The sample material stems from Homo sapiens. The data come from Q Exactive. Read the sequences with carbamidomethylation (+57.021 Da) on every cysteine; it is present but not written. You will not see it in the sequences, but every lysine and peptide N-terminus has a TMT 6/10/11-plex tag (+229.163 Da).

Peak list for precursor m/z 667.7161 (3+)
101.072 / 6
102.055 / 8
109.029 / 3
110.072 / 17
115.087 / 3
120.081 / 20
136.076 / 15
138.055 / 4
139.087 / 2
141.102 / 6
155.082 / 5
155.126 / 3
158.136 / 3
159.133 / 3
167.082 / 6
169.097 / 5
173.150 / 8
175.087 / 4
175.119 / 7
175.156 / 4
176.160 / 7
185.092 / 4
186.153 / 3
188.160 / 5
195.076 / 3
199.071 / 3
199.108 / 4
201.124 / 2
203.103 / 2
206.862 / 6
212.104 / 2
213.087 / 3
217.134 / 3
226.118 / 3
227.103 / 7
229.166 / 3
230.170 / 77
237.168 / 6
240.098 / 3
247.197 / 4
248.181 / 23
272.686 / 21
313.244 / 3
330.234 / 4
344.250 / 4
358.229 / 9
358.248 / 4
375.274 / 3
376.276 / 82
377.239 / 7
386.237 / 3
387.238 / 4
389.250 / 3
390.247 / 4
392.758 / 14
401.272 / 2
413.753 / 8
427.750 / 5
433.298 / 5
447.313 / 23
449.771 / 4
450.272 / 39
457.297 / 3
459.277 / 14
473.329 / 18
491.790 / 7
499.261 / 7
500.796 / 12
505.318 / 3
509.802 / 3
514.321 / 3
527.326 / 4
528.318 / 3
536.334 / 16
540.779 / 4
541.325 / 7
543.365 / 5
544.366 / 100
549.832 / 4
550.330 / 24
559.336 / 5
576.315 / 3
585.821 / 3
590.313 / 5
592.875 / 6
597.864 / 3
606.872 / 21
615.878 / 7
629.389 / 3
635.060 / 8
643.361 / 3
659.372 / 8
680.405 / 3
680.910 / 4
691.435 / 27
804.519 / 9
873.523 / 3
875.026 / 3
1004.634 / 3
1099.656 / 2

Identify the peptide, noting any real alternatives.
{"QKS[Phospho]DTVLFPAK": "98%"}

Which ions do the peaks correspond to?
ion	m/z
immonium Q	101.072
immonium F	120.081
int PA-CO	141.102
int PA	169.097
int TV	201.124
whole tag	230.170
y(3)^2	272.686
a(1)	330.234
b(1)	358.229
b(2)^2	358.248
y(1)	376.276
b(3)-H3PO4^2	392.758
y(2)	447.313
b(4)-H3PO4^2	450.272
b(4)^2	499.261
b(5)-H3PO4^2	500.796
b(5)-H2O^2	540.779
y(3)	544.366
b(6)-H3PO4^2	550.330
b(6)-H2O^2	590.313
b(7)-H3PO4^2	606.872
prec-H3PO4^3	635.060
b(8)-H3PO4^2	680.405
b(8)-H3PO4^2 M+1	680.910
y(4)	691.435
y(5)	804.519
y(7)	1004.634
b(6)-H3PO4	1099.656

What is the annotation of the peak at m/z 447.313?
Ion y(2) is the peak at m/z 447.313: the last 2 residues (AK), charge 1+.

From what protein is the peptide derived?
Protein DBF4 homolog A (DBF4, Q9UBU7), residues 506 to 516.

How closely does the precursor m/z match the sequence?
Calculated m/z: 667.7178; error: -2.6 ppm.